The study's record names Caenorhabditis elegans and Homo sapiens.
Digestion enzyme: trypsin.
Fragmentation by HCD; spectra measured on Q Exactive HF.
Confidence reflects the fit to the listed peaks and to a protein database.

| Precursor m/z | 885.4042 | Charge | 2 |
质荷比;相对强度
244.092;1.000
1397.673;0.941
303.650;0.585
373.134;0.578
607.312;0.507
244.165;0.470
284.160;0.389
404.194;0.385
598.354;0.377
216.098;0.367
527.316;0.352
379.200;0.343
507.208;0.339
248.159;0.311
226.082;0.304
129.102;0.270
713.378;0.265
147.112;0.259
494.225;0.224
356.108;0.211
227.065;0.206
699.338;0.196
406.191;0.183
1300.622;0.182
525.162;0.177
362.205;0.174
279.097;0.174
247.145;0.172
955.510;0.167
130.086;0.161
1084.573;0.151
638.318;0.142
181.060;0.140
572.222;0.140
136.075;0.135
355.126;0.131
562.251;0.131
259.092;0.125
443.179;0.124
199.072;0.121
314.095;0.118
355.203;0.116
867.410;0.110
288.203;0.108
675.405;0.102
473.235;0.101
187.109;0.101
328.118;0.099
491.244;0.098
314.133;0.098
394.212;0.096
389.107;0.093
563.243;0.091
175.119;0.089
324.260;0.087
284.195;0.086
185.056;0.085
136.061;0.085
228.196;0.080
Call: NEEPSEEEIDAPK(cm)PK, 0.75
Interpreted peaks: y1 at 147.112 | y2 at 244.165 | y4 at 527.316 | y5 at 598.354 | y6 at 713.378 | y8 at 955.510 | y11 at 1300.622 | y12 at 1397.673 | y12++ at 699.338 | b2 at 244.092 | b3 at 373.134 | y1-H2O at 129.102 | y1-NH3 at 130.086 | b2-H2O at 226.082 | b2-NH3 at 227.065 | b3-H2O at 355.126 | b3-NH3 at 356.108 | a2 at 216.098 | int EE at 259.092 | int PK(cm) at 284.160 | int EPS at 314.133 | int EEPS at 443.179 | int PSEEE at 572.222